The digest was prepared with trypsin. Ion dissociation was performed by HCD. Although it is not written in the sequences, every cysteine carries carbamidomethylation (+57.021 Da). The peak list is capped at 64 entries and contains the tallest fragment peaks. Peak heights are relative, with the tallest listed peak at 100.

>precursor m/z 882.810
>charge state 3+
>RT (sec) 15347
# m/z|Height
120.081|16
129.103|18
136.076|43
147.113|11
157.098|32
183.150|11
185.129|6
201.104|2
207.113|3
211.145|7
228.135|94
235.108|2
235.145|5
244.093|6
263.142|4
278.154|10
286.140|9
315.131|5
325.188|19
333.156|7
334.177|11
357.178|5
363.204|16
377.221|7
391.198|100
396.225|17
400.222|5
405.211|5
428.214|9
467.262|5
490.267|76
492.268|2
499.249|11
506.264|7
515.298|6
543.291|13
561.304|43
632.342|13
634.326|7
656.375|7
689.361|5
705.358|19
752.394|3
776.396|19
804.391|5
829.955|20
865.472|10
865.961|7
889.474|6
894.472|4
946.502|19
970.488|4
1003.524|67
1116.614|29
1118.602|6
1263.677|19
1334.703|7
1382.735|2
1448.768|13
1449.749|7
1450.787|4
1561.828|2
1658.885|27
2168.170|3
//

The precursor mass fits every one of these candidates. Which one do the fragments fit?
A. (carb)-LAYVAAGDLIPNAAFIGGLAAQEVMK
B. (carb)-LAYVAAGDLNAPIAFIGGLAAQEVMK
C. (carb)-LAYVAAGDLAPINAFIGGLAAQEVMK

It is C, (carb)-LAYVAAGDLAPINAFIGGLAAQEVMK.

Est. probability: 99%
Annotation: 120.081 imm F, 129.103 a1, 136.076 imm Y, 147.113 y1, 157.098 b1, 183.150 int(PI-CO), 185.129 int(LA), 207.113 int(AY-CO), 211.145 int(PI), 228.135 b2, 235.108 int(AY), 244.093 int(AGD), 278.154 y2, 286.140 int(GDL), 315.131 int(AAGD), 325.188 int(PIN), 333.156 int(NAF), 334.177 int(AYV), 357.178 int(QEV), 363.204 a3, 377.221 y3, 391.198 b3, 396.225 int(APIN), 405.211 int(AYVA), 428.214 int(AQEV), 490.267 b4, 506.264 y4, 543.291 b5-H2O, 561.304 b5, 632.342 b6, 634.326 y5, 656.375 int(PINAFI), 689.361 b7, 705.358 y6, 776.396 y7, 804.391 b8, 829.955 y16++, 865.472 y17++, 889.474 y8, 946.502 y9, 970.488 b10-H2O, 1003.524 y10, 1116.614 y11, 1263.677 y12, 1334.703 y13, 1448.768 y14, 1561.828 y15, 1658.885 y16